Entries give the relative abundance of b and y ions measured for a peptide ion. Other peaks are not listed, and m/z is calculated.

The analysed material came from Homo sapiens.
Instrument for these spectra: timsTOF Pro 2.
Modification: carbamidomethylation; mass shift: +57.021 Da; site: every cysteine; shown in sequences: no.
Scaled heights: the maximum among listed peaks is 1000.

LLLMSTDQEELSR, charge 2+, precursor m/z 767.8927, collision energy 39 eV
227.175;860 <b2>
340.259;1000 <b3>
558.332;667 <b5>
633.320;441 <y5>
761.379;344 <y6>
876.406;677 <y7>
977.453;312 <y8>
1031.508;484 <b9>
1064.485;774 <y9>
1195.526;505 <y10>
1308.610;581 <y11>

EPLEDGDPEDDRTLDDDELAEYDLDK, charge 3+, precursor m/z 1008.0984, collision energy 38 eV
340.187;753 <b3>
490.251;617 <y4>
653.314;457 <y5>
720.804;753 <y12++>
756.305;1000 <b7>
782.357;136 <y6>
853.394;556 <y7>
905.921;691 <y15++>
963.434;1000 <y16++>
966.478;753 <y8>
1085.451;1000 <b19++>
1097.427;481 <b10>
1133.995;593 <y19++>
1220.020;1000 <y21++>
1277.533;679 <y22++>
1342.054;580 <y23++>
1398.596;629 <y24++>

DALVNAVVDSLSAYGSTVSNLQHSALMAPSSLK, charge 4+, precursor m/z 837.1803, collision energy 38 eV
399.224;292 <b4>
513.267;365 <b5>
531.314;708 <y5>
584.304;729 <b6>
602.351;740 <y6>
683.372;885 <b7>
733.391;698 <y7>
782.441;833 <b8>
792.414;1000 <y15++>
846.475;583 <y8>
892.472;500 <y17++>
964.499;792 <y19++>
984.500;823 <b10>
1004.544;250 <y10>
1046.031;802 <y20++>
1081.549;448 <y21++>
1125.065;667 <y22++>
1181.607;604 <y23++>

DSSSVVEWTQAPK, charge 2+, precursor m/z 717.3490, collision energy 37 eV
315.203;1000 <y3>
377.130;628 <b4>
476.199;419 <b5>
544.309;550 <y5>
704.310;302 <b7>
730.388;706 <y6>
859.431;349 <y7>
958.499;194 <y8>
1057.568;271 <y9>
1119.495;426 <b10>